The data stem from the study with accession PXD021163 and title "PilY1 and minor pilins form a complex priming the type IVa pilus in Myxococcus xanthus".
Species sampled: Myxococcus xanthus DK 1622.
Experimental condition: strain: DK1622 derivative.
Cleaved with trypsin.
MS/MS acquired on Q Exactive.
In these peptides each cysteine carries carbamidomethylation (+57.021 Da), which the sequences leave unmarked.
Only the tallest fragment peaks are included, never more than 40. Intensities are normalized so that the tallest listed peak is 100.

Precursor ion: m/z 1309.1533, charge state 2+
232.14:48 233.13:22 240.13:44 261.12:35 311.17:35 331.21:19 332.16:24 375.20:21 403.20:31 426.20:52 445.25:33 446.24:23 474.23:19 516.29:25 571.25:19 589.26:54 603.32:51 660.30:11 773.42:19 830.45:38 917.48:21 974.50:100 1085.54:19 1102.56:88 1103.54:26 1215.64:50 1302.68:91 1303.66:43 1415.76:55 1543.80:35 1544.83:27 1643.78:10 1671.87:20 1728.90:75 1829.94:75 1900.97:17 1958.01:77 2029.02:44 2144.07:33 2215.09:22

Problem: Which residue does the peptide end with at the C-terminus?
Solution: Arginine, written R.

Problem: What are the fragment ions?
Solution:
y2 232.14
a2 233.13
internal PAA 240.13
b2 261.12
internal PAAA 311.17
y3 331.21
b3 332.16
a4 375.20
b4 403.20
internal PAAAD 426.20
y4 445.25
a5 446.24
b5 474.23
y5 516.29
b6-H2O 571.25
b6 589.26
y6 603.32
b7 660.30
y8 773.42
y9 830.45
y10 917.48
y11 974.50
y12-NH3 1085.54
y12 1102.56
y13 1215.64
y14 1302.68
y15 1415.76
y16 1543.80
b17 1643.78
y17 1671.87
y18 1728.90
y19 1829.94
y20 1900.97
y21 1958.01
y22 2029.02
y23 2144.07
y24 2215.09

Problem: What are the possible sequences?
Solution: YPAAADAGATGQQLSIQGSGGLSANVGR
Probability: 99%